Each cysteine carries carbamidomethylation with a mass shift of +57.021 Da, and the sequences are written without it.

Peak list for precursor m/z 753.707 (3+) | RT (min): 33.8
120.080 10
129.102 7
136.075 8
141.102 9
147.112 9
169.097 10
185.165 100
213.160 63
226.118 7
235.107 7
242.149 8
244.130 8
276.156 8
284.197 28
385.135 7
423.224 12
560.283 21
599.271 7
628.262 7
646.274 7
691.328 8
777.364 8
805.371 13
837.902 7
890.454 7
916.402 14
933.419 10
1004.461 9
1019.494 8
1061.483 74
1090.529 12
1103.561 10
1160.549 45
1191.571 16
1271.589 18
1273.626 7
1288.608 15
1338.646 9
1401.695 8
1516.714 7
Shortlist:
1. LVAATEGTDLQVGAQNMHFEK [99%]
Modifications: none
Formula: C97H155N27O33S
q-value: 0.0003
Order taken from the database: L1-V2, A4-E6, G7-T8
Fragment annotation:
120.080 10 imm. F
129.102 7 y1-H2O
136.075 8 n/a
141.102 9 n/a
147.112 9 y1
169.097 10 n/a
185.165 100 a2
213.160 63 b2
226.118 7 int. AAT-H2O
235.107 7 n/a
242.149 8 int. LQ
244.130 8 int. AAT
276.156 8 y2
284.197 28 b3
385.135 7 n/a
423.224 12 y3
560.283 21 y4
599.271 7 n/a
628.262 7 n/a
646.274 7 n/a
691.328 8 y5
777.364 8 n/a
805.371 13 y6
837.902 7 y15^2+
890.454 7 n/a
916.402 14 y7-NH3
933.419 10 y7
1004.461 9 y8
1019.494 8 n/a
1061.483 74 y9
1090.529 12 n/a
1103.561 10 n/a
1160.549 45 y10
1191.571 16 n/a
1271.589 18 y11-NH3
1273.626 7 n/a
1288.608 15 y11
1338.646 9 n/a
1401.695 8 y12
1516.714 7 y13

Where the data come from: Proteins were digested with trypsin. Fragment spectra were generated by HCD and measured on Q Exactive HF.